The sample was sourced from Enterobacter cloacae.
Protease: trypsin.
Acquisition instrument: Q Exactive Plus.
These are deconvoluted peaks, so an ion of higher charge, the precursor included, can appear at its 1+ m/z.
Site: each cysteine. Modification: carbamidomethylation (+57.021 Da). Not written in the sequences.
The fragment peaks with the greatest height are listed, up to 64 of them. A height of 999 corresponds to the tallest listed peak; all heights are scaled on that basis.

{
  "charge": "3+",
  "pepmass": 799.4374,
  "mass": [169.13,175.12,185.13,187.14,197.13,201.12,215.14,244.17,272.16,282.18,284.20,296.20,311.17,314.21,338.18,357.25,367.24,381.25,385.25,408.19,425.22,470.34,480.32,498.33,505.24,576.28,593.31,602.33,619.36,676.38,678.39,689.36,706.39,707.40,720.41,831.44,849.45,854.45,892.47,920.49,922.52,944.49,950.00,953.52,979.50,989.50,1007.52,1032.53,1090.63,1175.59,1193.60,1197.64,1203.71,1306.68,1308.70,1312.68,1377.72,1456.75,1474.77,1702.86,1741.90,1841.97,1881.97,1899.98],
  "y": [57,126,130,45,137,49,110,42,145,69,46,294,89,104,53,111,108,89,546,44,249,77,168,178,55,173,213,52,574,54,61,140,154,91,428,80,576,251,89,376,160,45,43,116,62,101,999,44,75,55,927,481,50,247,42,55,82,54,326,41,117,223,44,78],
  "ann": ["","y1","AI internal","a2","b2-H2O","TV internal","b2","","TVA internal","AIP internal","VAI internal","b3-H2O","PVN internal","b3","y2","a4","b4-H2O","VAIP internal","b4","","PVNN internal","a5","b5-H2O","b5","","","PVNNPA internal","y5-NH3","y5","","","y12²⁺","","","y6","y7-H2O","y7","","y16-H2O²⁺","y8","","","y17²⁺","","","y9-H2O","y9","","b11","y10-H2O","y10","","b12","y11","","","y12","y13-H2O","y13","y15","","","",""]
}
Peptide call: LTVAIPVNNPALWSAETPALYR
Chance of being right: 99%
Modifications: none
Formula: C111H174N28O31
Precursor mass error: +0.2 ppm
Explained intensity: 78%
Bond coverage: 16 of 21
Protein match: Beta-galactosidase (lacZ, A0A7H8UJY5)
Protein positions: 291-312
Observed mass: 2395.290 Da